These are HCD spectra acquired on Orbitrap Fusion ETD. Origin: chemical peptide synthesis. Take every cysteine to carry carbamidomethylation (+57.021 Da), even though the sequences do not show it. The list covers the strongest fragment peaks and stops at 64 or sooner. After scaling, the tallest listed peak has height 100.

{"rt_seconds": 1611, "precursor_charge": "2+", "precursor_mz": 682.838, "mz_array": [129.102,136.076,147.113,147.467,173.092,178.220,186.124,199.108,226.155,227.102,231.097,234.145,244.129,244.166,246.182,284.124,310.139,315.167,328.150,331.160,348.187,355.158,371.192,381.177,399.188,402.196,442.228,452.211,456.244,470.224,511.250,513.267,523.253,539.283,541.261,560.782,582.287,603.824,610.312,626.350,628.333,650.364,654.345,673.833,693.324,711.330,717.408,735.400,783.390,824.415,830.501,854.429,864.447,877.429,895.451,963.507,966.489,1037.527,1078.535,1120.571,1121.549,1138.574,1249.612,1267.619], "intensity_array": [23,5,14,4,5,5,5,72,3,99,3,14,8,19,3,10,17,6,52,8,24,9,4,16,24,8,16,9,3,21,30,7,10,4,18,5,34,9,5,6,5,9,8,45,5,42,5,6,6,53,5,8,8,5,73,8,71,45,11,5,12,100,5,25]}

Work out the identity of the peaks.
129.102: y1-H2O | 136.076: immonium Y | 147.113: y1 | 173.092: internal TA | 199.108: a2 | 227.102: b2 | 231.097: internal ET | 234.145: y2 | 244.129: internal TAA | 310.139: b3-H2O | 315.167: internal TAAA | 328.150: b3 | 331.160: y3-NH3 | 348.187: y3 | 371.192: a4 | 381.177: b4-H2O | 399.188: b4 | 442.228: a5 | 452.211: b5-H2O | 470.224: b5 | 511.250: y4 | 513.267: a6 | 523.253: b6-H2O | 541.261: b6 | 560.782: y11-H2O 2+ | 582.287: y5 | 626.350: a7 | 654.345: b7 | 673.833: prec-H2O 2+ | 693.324: y6-H2O | 711.330: y6 | 783.390: b8 | 824.415: y7 | 854.429: b9 | 895.451: y8 | 966.489: y9 | 1037.527: y10 | 1120.571: y11-H2O | 1121.549: y11-NH3 | 1138.574: y11 | 1249.612: y12-H2O | 1267.619: y12

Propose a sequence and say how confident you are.
PETAAALEAYNSK [99%]

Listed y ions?
y1, y2, y3, y4, y5, y6, y7, y8, y9, y10, y11 and y12.